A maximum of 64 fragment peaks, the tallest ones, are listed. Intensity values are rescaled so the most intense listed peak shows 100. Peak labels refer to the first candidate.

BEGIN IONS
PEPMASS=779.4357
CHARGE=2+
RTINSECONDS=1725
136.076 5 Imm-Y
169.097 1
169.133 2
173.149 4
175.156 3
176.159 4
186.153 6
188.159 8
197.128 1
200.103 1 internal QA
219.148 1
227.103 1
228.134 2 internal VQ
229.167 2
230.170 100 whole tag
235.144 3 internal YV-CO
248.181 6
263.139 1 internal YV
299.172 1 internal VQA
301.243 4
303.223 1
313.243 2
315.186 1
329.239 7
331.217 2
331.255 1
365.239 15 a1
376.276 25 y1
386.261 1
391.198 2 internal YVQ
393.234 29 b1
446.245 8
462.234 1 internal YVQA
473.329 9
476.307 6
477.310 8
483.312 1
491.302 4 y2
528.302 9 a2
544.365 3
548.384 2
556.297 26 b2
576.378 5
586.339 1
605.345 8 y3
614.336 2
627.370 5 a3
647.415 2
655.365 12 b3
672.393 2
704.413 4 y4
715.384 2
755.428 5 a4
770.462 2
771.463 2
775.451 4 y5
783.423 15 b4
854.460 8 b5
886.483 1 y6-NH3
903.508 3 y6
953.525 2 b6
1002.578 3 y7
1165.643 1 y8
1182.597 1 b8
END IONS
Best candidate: (tmt)-YYVQAVNDK(tmt), 99%
PTMs: a TMT 6/10/11-plex tag on the N-terminus and a TMT 6/10/11-plex tag on K9
Intensity explained: 72%
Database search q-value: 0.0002
Protein: Sidekick cell adhesion molecule 2 (Sdk2, A0A0G2K999)
Residues: 184-192
Order not shown by the fragments: none
Probable co-eluting peptide: (tmt)-TDPATPVVK(tmt)PVPEAPK(tmt) (3+), giving b2 (446.245) | y2 (473.329) | y3 (544.365) | b4 (614.336) | b5 (715.384) | y5 (770.462)

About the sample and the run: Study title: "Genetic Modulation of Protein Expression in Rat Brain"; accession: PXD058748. Source organism: Rattus norvegicus. Experimental condition: material: whole brain. Protease: trypsin. Data were collected with HCD fragmentation on Orbitrap Fusion.